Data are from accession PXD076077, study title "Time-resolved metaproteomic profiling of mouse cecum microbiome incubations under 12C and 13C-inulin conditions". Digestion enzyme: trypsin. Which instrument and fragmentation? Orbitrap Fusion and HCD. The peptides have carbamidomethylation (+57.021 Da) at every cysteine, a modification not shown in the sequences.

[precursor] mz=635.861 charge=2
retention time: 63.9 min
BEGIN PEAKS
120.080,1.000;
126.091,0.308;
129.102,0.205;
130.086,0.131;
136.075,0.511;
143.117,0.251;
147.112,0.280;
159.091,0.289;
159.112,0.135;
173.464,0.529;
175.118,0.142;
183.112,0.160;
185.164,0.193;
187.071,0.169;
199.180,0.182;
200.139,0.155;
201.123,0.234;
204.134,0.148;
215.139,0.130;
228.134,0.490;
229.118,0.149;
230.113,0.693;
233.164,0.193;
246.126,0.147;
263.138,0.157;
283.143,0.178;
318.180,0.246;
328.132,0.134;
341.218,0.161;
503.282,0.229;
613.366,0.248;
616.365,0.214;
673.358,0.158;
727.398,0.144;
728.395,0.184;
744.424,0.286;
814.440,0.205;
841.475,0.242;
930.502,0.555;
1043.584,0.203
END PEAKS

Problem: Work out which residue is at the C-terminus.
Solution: Lysine (K)

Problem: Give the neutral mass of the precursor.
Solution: Applying (m/z − 1.00728) × 2 yields 1269.707 Da.

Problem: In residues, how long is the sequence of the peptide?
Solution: A total of 12 residues.

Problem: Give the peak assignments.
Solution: y1 at 147.112; y2 at 204.134; y5 at 503.282; y6 at 616.365; y7 at 744.424; y8 at 930.502; y9 at 1043.584; b3 at 228.134; b4 at 341.218; y1-H2O at 129.102; y1-NH3 at 130.086; y7-NH3 at 727.398; a3 at 200.139; imm W at 159.091

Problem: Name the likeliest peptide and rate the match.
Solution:
- AGVLWQIGELGK: high

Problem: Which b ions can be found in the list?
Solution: b3 and b4.

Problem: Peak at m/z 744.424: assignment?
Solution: The signal at m/z 744.424 corresponds to y7, namely the last 7 residues (QIGELGK), charge 1+.